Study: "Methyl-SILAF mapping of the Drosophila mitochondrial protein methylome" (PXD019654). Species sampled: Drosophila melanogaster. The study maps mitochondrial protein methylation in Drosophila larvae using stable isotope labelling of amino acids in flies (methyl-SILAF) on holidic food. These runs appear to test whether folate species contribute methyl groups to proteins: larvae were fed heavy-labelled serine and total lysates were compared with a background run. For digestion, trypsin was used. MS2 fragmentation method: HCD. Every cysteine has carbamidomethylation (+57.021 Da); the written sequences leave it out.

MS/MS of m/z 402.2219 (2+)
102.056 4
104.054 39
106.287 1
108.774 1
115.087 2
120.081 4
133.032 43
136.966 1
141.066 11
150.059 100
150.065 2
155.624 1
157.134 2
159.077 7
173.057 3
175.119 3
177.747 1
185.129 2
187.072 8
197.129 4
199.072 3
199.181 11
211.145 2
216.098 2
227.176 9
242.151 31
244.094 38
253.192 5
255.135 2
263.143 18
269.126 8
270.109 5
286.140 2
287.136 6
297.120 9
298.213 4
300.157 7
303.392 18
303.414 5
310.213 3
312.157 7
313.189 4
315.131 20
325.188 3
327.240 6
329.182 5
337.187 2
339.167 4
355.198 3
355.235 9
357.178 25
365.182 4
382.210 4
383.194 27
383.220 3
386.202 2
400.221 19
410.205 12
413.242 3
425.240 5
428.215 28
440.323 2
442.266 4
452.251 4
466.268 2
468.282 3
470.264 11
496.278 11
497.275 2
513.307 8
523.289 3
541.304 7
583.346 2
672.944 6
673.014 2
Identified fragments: 150.059 = y1, 263.143 = y2, 187.072 = b2, 244.094 = b3, 315.131 = b4, 428.215 = b5, 541.304 = b6, 297.120 = b4-H2O, 410.205 = b5-H2O, 523.289 = b6-H2O, 159.077 = a2, 216.098 = a3, 287.136 = a4, 400.221 = a5, 513.307 = a6, 157.134 = int(AL-CO), 173.057 = int(DG), 185.129 = int(AL), 199.181 = int(LL-CO), 227.176 = int(LL), 242.151 = int(GAL), 298.213 = int(ALL), 355.235 = int(GALL), 357.178 = int(DGAL), 104.054 = imm M
Match: ADGALLLM
Est. probability: 0.99
Other contenders: -
Modified residues: none; Calculated mass: 802.4259 Da; Mass error: +4.2 ppm; Explained intensity: 61%; Backbone bonds with an ion: 6 of 7; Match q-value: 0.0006; Source protein: ATP synthase subunit b, mitochondrial (ATPsynB, Q94516); Species: Drosophila melanogaster; Specificity: one end was not made by the enzyme